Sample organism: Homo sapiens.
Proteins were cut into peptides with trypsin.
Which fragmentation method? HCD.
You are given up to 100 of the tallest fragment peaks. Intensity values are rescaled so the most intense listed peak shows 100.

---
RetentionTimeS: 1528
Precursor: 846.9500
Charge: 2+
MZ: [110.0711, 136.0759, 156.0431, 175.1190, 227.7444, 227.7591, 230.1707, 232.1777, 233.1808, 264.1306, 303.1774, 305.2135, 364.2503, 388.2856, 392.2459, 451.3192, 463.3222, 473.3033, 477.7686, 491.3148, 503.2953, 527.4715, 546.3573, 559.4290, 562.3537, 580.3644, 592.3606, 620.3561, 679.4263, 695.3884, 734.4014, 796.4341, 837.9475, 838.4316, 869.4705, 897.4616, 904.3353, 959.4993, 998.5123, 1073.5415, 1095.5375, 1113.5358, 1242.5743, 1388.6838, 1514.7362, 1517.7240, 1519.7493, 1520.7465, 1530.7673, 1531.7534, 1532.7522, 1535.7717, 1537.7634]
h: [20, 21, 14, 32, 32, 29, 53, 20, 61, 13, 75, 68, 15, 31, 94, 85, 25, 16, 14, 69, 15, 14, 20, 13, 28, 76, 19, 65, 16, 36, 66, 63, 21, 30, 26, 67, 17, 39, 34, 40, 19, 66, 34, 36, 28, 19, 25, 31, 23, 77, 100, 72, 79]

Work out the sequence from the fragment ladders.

At charge 2+, a precursor m/z of 846.9500 gives a neutral mass of 1691.885 Da.

Start at 19.018 (water plus a proton) and follow the y series from the C-terminus:
y1 451.3192: +432.3014 = K(+304.21)
y2 580.3644: +129.0452 = E
y3 695.3884: +115.0240 = D
y4 796.4341: +101.0457 = T
y5 959.4993: +163.0652 = Y
y6 1073.5415: +114.0422 = N
From the last y ion to the intact peptide (MH+): 619.35 = a gap, left open

b fragments, read from the N-terminus, starting with one proton (1.007):
b1 392.2459: +391.2386 = S with the terminal +304.21
b2 491.3148: +99.0689 = V
b3 620.3561: +129.0413 = E
b4 734.4014: +114.0453 = N
b5 897.4616: +163.0602 = Y
b6 998.5123: +101.0507 = T
b7 1113.5358: +115.0235 = D
b8 1242.5743: +129.0385 = E
Interval from the last b ion to the full peptide (MH+ less H2O): 432.31 = K(+304.21)

The assignment is [+304.2071]-SVENYTDEK[+304.2071], and calculation gives its mass as 1691.886 Da.

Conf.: almost certain
Peak labels: y_1 at 451.3192 | y_2 at 580.3644 | y_3 at 695.3884 | y_4 at 796.4341 | y_5 at 959.4993 | y_6 at 1073.5415 | b_1 at 392.2459 | b_2 at 491.3148 | b_3 at 620.3561 | b_4 at 734.4014 | b_5 at 897.4616 | b_6 at 998.5123 | b_7 at 1113.5358 | b_8 at 1242.5743 | y_2-H2O at 562.3537 | b_2-H2O at 473.3033 | a_1 at 364.2503 | a_2 at 463.3222 | a_3 at 592.3606 | a_5 at 869.4705 | precursor-H2O^2 at 837.9475 | precursor-NH3^2 at 838.4316 | imm(Y) at 136.0759 | whole tag at 305.2135